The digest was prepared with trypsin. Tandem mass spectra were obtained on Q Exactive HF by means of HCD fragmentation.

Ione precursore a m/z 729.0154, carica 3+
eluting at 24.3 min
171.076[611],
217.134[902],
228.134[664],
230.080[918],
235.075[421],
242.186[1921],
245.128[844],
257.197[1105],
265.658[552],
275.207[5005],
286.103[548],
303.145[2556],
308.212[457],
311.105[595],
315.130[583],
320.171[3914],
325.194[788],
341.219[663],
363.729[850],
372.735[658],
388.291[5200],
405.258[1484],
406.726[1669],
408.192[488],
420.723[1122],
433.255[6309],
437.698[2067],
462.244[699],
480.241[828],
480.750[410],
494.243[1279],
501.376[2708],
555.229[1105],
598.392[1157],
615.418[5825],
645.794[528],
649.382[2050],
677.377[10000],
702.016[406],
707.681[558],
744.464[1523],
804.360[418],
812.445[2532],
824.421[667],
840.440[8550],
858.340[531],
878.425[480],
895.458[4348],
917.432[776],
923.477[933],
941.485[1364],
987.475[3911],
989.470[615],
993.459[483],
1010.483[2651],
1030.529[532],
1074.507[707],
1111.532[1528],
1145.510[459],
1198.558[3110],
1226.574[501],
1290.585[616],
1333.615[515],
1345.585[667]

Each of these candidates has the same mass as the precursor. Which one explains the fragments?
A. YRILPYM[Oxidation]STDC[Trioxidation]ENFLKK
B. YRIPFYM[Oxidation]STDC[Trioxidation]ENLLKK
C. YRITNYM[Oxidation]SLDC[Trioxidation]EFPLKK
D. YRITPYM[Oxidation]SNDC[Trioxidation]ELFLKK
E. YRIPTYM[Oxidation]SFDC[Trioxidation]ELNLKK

B

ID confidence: probable, 90%
Interpreted peaks:
m/z 677.377: b5
m/z 840.440: b6
m/z 433.255: b3
m/z 615.418: y5
m/z 388.291: y3
m/z 275.207: y2
m/z 895.458: y7
m/z 320.171: b2
m/z 987.475: b7
m/z 1198.558: y10
m/z 501.376: y4
m/z 1010.483: y8
m/z 303.145: b2-NH3
m/z 812.445: a6
m/z 649.382: a5
m/z 242.186: int. LK
m/z 1111.532: y9
m/z 744.464: y6
m/z 405.258: a3
m/z 494.243: b7++
m/z 598.392: y5-NH3
m/z 420.723: b6++
m/z 257.197: y2-H2O
m/z 555.229: int. PFYM[Oxidation]
m/z 923.477: b7-CH4SO
m/z 217.134: b3++
m/z 363.729: y6-H2O++
m/z 245.128: int. PF
m/z 1074.507: b8
m/z 1345.585: y11
m/z 228.134: int. NL
m/z 341.219: int. NLL
m/z 372.735: y6++
m/z 1290.585: b10
m/z 311.105: int. YM[Oxidation]
m/z 707.681: prec-CH4SO+++
m/z 265.658: b4++
m/z 645.794: b10++
m/z 408.192: int. PFY
m/z 993.459: y8-NH3
m/z 878.425: y7-NH3
m/z 308.212: y5++
m/z 235.075: int. M[Oxidation]S